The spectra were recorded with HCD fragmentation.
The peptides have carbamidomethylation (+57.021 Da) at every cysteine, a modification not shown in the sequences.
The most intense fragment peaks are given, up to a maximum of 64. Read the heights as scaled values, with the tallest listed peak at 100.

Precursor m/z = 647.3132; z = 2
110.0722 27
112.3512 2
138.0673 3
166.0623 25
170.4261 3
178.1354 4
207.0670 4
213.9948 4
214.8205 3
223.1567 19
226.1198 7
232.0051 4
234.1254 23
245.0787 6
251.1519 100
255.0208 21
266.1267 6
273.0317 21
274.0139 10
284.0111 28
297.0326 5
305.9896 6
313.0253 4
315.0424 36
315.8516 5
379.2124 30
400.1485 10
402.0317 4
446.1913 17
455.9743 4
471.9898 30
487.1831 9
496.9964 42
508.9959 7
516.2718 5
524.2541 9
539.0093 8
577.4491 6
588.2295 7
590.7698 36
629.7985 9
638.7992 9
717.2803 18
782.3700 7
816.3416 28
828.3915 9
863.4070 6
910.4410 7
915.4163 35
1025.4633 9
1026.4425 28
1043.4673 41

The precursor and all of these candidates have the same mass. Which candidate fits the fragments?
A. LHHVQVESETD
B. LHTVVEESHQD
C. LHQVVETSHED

C = LHQVVETSHED.

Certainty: 0.99
Annotated peaks: 110.0722 = Imm-H | 223.1567 = a2 | 245.0787 = y2-H2O | 251.1519 = b2 | 266.1267 = HQ internal | 379.2124 = b3 | 400.1485 = y3 | 487.1831 = y4 | 516.2718 = b9^2 | 588.2295 = y5 | 590.7698 = y10^2 | 638.7992 = precursor-NH3^2 | 717.2803 = y6 | 816.3416 = y7 | 915.4163 = y8 | 1025.4633 = y9-H2O | 1026.4425 = y9-NH3 | 1043.4673 = y9